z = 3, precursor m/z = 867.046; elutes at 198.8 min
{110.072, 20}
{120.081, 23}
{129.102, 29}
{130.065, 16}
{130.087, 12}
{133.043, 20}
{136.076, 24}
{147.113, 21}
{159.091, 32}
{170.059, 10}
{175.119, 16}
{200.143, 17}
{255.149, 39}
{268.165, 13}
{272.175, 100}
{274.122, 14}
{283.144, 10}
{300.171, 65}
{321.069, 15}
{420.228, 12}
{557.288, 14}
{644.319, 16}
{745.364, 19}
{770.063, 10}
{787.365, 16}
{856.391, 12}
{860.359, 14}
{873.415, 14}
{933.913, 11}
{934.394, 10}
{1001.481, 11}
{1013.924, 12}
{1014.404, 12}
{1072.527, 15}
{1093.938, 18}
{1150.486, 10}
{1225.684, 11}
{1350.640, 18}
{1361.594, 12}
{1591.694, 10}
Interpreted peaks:
mz,ion
147.113,y1
420.228,y3
557.288,y4
644.319,y5
745.364,y6
873.415,y7
1001.481,y8
1072.527,y9
1361.594,y11
1591.694,y13
933.913,y16^2
1013.924,y17^2
1093.938,y18^2
1150.486,y19^2
300.171,b2
129.102,y1-H2O
130.087,y1-NH3
856.391,y7-NH3
272.175,a2
274.122,int(IC[+57.0215])
321.069,int(C[+57.0215]C[+57.0215])
110.072,immonium H
120.081,immonium F
133.043,immonium C(cam)
159.091,immonium W
Best match: WLIC[+57.0215]C[+57.0215]FGATEC[+57.0215]EAQQTSHC[+57.0215]LK
Conf.: 99%
Close rivals: none in contention
Molecular formula: C109H167N31O35S4
Monoisotopic mass: 2598.1124 Da
Backbone bonds with an ion: 14 of 20
Source protein: Barrier-to-autointegration factor-like protein (BANF2, Q9H503)
Order taken from the database: W1-L2, F6-A8, T9-E10, C11-E12, C19-L20

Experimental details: Source species: Homo sapiens. Experimental condition: material: ejaculated spermatozoa. Proteolytic enzyme: trypsin. For these spectra the fragmentation method was HCD.